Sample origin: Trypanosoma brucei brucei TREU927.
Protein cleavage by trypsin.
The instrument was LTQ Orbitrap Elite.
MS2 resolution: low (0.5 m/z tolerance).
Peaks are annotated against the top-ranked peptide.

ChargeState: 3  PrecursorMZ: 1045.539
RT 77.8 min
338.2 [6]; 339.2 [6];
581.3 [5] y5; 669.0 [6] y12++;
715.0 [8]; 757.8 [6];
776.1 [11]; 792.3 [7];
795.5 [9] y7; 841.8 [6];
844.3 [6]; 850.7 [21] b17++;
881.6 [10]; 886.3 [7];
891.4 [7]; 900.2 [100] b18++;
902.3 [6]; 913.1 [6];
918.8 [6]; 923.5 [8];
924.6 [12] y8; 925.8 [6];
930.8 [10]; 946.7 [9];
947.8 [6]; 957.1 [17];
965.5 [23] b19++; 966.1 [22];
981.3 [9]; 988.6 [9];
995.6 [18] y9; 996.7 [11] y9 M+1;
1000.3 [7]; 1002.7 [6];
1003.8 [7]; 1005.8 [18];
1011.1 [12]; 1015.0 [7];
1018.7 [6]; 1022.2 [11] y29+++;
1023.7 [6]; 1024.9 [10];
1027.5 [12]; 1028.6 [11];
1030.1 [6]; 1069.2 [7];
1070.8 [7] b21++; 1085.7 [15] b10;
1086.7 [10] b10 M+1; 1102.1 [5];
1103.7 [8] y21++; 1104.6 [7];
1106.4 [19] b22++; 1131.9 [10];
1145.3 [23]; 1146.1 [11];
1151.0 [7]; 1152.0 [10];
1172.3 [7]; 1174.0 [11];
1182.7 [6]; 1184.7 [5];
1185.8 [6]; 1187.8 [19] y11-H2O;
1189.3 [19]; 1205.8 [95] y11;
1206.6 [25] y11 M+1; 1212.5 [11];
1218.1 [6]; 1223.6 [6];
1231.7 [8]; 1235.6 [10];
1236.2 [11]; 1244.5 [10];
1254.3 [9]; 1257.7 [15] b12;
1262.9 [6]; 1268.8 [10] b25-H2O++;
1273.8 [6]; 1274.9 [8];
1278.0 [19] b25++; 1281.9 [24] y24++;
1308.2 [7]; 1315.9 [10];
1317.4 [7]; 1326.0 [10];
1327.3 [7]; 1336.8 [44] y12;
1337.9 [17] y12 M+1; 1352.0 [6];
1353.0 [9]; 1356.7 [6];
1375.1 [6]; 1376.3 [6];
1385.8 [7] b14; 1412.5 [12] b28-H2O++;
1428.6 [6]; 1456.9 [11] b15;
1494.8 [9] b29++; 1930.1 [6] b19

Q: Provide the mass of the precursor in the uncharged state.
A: From (m/z − 1.00728) × 3 we get 3133.595 Da.

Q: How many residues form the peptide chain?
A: Number of residues: 30.

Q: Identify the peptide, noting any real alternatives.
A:
* AAFGLLQEVRGDGAAENVMPLAETLGTEFK 90%

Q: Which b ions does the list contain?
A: b10, b12, b14, b15, b17, b18, b19, b21, b22, b25 and b29.

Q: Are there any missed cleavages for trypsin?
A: Yes, 1: after R10.

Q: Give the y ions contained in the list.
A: y5, y7, y8, y9, y11, y12, y21, y24 and y29.

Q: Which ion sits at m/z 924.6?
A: The peak at m/z 924.6 comes from y8, that is, the last 8 residues (ETLGTEFK), charge 1+.